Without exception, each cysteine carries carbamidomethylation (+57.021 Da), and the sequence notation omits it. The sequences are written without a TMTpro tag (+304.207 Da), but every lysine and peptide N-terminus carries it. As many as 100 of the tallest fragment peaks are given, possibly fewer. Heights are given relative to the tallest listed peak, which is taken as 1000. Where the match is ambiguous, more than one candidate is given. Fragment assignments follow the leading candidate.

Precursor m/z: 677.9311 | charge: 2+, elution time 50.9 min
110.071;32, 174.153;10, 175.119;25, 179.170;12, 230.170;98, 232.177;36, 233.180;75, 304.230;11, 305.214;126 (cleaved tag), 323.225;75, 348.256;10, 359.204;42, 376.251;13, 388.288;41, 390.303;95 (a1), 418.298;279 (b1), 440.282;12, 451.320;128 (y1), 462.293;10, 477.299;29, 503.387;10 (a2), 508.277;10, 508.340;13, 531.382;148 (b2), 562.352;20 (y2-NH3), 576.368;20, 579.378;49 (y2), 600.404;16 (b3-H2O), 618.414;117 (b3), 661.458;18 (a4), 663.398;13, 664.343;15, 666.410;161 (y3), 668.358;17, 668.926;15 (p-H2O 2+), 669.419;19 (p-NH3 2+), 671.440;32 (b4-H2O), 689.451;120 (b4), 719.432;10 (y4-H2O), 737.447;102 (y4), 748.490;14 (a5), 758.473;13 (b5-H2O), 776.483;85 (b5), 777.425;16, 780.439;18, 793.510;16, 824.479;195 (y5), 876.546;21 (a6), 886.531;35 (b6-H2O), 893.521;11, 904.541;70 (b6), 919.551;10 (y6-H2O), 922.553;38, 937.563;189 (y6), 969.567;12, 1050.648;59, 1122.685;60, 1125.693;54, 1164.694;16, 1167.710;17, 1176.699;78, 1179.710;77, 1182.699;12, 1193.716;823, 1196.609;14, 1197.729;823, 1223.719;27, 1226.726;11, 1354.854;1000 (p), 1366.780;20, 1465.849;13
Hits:
- LLSASQK 99%
PTMs: only the fixed ones
Elemental formula: C48[13C]14H109N11[15N]4O17
Error: -0.0 ppm
Share of listed intensity explained: 52%
Cleavages seen: 6 of 6
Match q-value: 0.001
Protein match: Cytochrome c oxidase subunit 4 isoform 1, mitochondrial (Cox4i1, P10888)
Residues: 54-60
Observed mass: 1353.848 Da

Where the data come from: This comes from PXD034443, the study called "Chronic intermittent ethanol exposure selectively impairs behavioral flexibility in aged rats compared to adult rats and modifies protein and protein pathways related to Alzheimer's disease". Sample source (organism): Rattus norvegicus. Sample conditions: material: hippocampus; time: aged (70 weeks old at start); tmt mix: ethanol gavage and water gavage rats; fraction: 19. Proteins were subjected to digestion with trypsin. Mass spectrometer used: Q Exactive HF.